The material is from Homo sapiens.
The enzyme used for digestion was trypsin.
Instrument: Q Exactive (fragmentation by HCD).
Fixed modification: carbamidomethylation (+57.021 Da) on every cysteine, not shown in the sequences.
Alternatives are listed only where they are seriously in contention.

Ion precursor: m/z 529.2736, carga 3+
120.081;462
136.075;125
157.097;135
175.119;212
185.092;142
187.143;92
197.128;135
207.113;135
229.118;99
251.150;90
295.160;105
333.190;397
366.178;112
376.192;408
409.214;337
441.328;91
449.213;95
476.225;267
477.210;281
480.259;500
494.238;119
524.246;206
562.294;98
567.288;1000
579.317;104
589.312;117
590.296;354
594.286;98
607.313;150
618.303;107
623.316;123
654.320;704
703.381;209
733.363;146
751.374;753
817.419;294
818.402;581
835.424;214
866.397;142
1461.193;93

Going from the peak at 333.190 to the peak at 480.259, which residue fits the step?
Peak-to-peak difference 147.069; matches phenylalanine (F), residue mass 147.068.

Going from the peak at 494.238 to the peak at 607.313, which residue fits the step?
Between the peaks lies a gap of 113.075, matching leucine or isoleucine (L/I), for which the residue mass is 113.084.

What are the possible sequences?
QLDHLLDPSSFTGR (0.99)

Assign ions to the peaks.
- 120.081: imm F
- 157.097: internal PS-CO
- 175.119: y1+
- 185.092: internal PS
- 229.118: internal LD
- 251.150: internal HL
- 295.160: b5-H2O++
- 333.190: y3+
- 366.178: internal LDH
- 376.192: y7++
- 409.214: b7-H2O++
- 476.225: b4-H2O+
- 477.210: b4-NH3+
- 480.259: y4+
- 494.238: b4+
- 567.288: y5+
- 589.312: b5-H2O+
- 590.296: b5-NH3+
- 607.313: b5+
- 618.303: b11-H2O++
- 654.320: y6+
- 703.381: b6-NH3+
- 733.363: y7-H2O+
- 751.374: y7+
- 817.419: b7-H2O+
- 818.402: b7-NH3+
- 835.424: b7+
- 866.397: y8+

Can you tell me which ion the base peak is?
mz=567.288; ion=y5+; description=the last 5 residues (SFTGR), charge 1+

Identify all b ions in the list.
b4, b5 and b7.

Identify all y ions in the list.
y1, y3, y4, y5, y6, y7 and y8.

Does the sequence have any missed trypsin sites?
No site was missed.